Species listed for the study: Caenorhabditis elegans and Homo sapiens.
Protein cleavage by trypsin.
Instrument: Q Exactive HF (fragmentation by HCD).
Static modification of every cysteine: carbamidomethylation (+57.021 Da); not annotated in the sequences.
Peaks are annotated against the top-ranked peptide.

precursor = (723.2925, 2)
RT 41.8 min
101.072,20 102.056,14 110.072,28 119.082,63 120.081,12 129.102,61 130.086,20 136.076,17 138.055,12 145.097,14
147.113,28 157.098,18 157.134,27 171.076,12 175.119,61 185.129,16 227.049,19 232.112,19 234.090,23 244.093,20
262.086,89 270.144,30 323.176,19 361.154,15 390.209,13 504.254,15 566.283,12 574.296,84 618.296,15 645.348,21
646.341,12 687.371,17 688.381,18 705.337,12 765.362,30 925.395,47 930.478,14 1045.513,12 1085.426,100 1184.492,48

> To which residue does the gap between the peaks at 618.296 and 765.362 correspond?
The peaks are 147.066 apart, matching phenylalanine (F) with residue mass 147.068.

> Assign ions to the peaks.
y1+ 175.12, y3+ 390.21, y4+ 504.25, y5+ 618.30, y6+ 765.36, y7+ 925.40, y8+ 1085.43, y9+ 1184.49, b2+ 262.09, b3+ 361.15, a2+ 234.09, immonium F 120.08

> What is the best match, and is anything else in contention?
TCVCCFNNTNR
Match confidence: 99%
Could also be: nothing close

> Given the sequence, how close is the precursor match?
Computed m/z 723.2896, giving +4.0 ppm error.